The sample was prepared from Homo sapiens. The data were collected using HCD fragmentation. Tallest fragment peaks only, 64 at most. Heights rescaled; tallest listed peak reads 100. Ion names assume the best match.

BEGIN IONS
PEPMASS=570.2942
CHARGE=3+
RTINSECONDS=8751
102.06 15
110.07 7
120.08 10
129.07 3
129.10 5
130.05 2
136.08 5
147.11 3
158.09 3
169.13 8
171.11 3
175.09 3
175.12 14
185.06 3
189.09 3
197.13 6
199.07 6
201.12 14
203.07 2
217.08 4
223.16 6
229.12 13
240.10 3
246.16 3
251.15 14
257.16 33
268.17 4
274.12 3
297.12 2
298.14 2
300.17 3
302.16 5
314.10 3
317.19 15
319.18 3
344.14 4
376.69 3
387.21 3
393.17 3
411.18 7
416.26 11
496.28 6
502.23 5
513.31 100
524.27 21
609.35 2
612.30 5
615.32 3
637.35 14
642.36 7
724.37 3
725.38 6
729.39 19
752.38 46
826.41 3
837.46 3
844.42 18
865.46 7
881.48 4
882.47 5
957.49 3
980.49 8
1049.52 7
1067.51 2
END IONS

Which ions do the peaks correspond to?
175.12 y(1), 246.16 y(2), 317.19 y(3), 416.26 y(4), 513.31 y(5), 257.16 y(5) 2+, 642.36 y(6), 729.39 y(7), 844.42 y(8), 957.49 y(9), 251.15 b(2), 411.18 b(3), 524.27 b(4), 637.35 b(5), 319.18 b(5) 2+, 752.38 b(6), 376.69 b(6) 2+, 865.46 b(7), 980.49 b(8), 158.09 y(1)-NH3, 300.17 y(3)-NH3, 496.28 y(5)-NH3, 826.41 y(8)-H2O, 393.17 b(3)-H2O, 1049.52 b(9)-H2O, 223.16 a(2), 609.35 a(5), 169.13 int PV-CO, 171.11 int VA, 185.06 int DS-H2O, 189.09 int SE-CO, 197.13 int PV, 199.07 int SE-H2O, 201.12 int LD-CO, 203.07 int DS, 217.08 int SE, 229.12 int LD, 268.17 int PVA, 274.12 int LC[+57.0215], 344.14 int DID, 387.21 int LC[+57.0215]L, 502.23 int C[+57.0215]LLD, 102.06 immonium E, 110.07 immonium H

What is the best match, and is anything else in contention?
1) HLC[+57.0215]LLDIDSEPVAAR: 0.99

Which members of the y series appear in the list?
y1, y2, y3, y4, y5, y6, y7, y8 and y9.

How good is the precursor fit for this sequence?
Theory gives m/z 570.2944; the error is then -0.4 ppm.

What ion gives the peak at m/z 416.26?
Peak m/z 416.26 -> y(4): the last 4 residues (VAAR), charge 1+.